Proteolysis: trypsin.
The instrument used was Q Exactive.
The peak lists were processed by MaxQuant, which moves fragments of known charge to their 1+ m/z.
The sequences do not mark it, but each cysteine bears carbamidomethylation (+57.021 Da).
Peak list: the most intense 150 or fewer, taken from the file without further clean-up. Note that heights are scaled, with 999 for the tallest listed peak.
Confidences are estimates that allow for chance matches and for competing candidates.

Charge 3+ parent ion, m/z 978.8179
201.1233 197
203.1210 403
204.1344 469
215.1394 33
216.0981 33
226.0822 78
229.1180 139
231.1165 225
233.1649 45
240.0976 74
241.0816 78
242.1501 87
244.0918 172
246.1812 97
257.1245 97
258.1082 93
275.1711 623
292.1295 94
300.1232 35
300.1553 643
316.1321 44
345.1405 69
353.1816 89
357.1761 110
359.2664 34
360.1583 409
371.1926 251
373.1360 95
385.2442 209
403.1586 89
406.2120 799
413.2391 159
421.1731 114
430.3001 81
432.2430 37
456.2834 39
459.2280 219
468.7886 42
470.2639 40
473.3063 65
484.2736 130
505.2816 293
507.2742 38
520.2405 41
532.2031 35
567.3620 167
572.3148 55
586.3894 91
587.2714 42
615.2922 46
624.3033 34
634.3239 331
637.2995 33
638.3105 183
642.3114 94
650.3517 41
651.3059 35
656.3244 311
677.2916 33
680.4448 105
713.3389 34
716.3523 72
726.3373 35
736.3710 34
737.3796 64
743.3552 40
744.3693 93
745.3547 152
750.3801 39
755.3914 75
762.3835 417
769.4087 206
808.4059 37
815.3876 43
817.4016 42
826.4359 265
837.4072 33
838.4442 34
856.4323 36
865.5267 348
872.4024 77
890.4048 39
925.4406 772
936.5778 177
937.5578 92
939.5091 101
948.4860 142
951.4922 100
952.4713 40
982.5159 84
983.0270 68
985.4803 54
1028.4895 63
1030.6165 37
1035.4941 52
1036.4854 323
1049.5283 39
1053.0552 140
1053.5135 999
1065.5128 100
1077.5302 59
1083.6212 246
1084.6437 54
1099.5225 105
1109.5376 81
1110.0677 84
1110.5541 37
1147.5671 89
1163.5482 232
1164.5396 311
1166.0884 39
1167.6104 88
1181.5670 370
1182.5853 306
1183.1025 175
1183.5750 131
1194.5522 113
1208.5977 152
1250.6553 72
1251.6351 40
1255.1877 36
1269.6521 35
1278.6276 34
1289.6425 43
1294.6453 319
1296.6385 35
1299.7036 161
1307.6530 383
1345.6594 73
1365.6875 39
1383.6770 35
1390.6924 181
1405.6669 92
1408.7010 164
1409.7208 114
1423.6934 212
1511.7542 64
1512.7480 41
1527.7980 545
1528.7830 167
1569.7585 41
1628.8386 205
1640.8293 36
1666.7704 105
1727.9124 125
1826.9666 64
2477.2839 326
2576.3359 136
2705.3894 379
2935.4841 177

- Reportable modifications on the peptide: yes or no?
  Nope.

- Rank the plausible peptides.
  LADIAGDLGLDLTNEELQQYQEVMAGK
Reliability: 99%

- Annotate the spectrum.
  DI-CO internal at 201.1233 | VM-CO internal at 203.1210 | y2 at 204.1344 | LT internal at 215.1394 | TN internal at 216.0981 | NE-H2O internal at 226.0822 | DI internal at 229.1180 | VM internal at 231.1165 | QE-H2O internal at 240.0976 | LQ internal at 242.1501 | NE internal at 244.0918 | QQ internal at 257.1245 | QE internal at 258.1082 | y3 at 275.1711 | QY internal at 292.1295 | b3 at 300.1553 | TNE internal at 345.1405 | ELQ-H2O internal at 353.1816 | QEV internal at 357.1761 | EVM internal at 360.1583 | ELQ internal at 371.1926 | NEE internal at 373.1360 | a4 at 385.2442 | YQE-H2O internal at 403.1586 | y4 at 406.2120 | b4 at 413.2391 | YQE internal at 421.1731 | a5 at 456.2834 | b5 at 484.2736 | y5 at 505.2816 | YQEV internal at 520.2405 | y6 at 634.3239 | b7-H2O at 638.3105 | b7 at 656.3244 | y7-H2O at 744.3693 | y7-NH3 at 745.3547 | y7 at 762.3835 | b8 at 769.4087 | b9-H2O at 808.4059 | b9 at 826.4359 | y8 at 925.4406 | b10 at 939.5091 | y9-H2O at 1035.4941 | y9-NH3 at 1036.4854 | y9 at 1053.5135 | y10-H2O at 1163.5482 | y10-NH3 at 1164.5396 | b12 at 1167.6104 | y10 at 1181.5670 | b13-H2O at 1250.6553 | y11 at 1294.6453 | b14-NH3 at 1365.6875 | y12-H2O at 1405.6669 | y12 at 1423.6934 | b15 at 1511.7542 | b15 isotope at 1512.7480 | y14 at 1666.7704

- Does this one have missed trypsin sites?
  There are none.

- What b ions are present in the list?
  b3, b4, b5, b7, b8, b9, b10, b12 and b15.